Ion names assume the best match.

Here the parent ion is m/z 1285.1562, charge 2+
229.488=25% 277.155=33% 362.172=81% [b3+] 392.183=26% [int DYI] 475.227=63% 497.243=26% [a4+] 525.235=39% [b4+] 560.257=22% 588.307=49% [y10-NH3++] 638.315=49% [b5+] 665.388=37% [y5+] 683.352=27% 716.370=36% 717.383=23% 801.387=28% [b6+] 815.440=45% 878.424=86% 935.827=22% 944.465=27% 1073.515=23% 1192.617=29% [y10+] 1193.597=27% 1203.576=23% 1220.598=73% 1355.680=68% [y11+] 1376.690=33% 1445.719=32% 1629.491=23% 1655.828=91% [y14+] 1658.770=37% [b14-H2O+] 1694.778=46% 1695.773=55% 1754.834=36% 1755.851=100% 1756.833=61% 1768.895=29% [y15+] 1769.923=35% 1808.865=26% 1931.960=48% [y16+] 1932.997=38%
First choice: VFDYIYISNVYNANDIYELIK
Estimated confidence: 90%
Elemental formula: C122H177N25O36
Matched intensity: 38%
Cleavages seen: 8 of 20
Order not shown by the fragments: V1-D3, S8-V10, N12-I16, Y17-K21

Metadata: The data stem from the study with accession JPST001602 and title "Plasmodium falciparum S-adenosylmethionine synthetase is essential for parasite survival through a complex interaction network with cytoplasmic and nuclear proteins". Recorded for this sample: organism: Plasmodium falciparum; strain: NF54; extract: streptavidin pull-down of biotinylated proteins; method: nanoLC-MS/MS Orbitrap Exploris 480 DDA positive mode. The protease here was trypsin. MS/MS fragmentation: HCD.